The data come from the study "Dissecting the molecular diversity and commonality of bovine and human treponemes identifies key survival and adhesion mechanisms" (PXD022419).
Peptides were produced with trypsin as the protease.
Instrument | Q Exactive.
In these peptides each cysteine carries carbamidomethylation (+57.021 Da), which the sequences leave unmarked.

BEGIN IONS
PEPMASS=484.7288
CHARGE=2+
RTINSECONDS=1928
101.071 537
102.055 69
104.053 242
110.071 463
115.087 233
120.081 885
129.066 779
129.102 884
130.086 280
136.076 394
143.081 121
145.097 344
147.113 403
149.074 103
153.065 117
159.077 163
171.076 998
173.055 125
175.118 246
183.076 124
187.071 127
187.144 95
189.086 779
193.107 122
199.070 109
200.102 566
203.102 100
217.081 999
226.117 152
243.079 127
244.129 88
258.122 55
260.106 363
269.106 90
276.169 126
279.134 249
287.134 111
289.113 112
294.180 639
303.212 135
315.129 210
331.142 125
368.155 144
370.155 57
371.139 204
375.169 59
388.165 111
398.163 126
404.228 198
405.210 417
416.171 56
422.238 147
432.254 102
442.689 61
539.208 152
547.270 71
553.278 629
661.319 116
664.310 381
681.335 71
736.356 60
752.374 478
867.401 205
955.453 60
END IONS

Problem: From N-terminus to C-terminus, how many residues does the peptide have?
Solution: Residue count: 8.

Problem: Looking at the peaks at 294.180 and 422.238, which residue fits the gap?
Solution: The spacing of 128.058 matches glutamine (Q), whose residue mass is 128.059.

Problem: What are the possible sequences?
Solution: TDAQMQFK (prob. 99%)

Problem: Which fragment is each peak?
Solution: 147.113 [y1]; 294.180 [y2]; 422.238 [y3]; 553.278 [y4]; 681.335 [y5]; 752.374 [y6]; 867.401 [y7]; 217.081 [b2]; 129.102 [y1-H2O]; 130.086 [y1-NH3]; 276.169 [y2-H2O]; 404.228 [y3-H2O]; 405.210 [y3-NH3]; 664.310 [y5-NH3]; 199.070 [b2-H2O]; 398.163 [b4-H2O]; 189.086 [a2]; 159.077 [internal DA-CO]; 187.071 [internal DA]; 200.102 [internal AQ]; 260.106 [internal QM]; 315.129 [internal DAQ]; 331.142 [internal AQM]; 388.165 [internal QMQ]; 101.071 [imm. Q]; 104.053 [imm. M]; 120.081 [imm. F]
Probable second peptide in the scan: TEHMFFNDEKR/3 at m/z 485.22, with 175.118 [y1]; 303.212 [y2]; 368.155 [b3]; 432.254 [y3]; 661.319 [y5]; 955.453 [y7]